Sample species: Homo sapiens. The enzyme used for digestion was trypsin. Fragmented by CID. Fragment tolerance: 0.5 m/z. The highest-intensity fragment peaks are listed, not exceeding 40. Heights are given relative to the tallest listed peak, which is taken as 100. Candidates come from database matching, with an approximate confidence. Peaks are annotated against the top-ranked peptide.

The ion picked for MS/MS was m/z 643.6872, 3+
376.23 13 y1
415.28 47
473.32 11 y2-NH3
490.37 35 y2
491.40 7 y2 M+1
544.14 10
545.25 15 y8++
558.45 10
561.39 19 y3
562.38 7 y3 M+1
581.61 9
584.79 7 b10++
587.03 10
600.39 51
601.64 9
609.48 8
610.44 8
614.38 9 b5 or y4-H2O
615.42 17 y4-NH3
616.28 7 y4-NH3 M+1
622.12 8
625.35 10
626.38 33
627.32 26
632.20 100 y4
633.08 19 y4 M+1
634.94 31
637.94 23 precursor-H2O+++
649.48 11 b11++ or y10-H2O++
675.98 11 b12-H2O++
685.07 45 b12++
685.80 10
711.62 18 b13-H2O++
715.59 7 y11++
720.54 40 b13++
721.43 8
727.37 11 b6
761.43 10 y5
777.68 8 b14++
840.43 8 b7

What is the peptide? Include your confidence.
EELQNLIQSLEAANK(tmt) (prob. 99%)

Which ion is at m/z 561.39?
The ion at m/z 561.39 is y3, corresponding to the last 3 residues (ANK), charge 1+.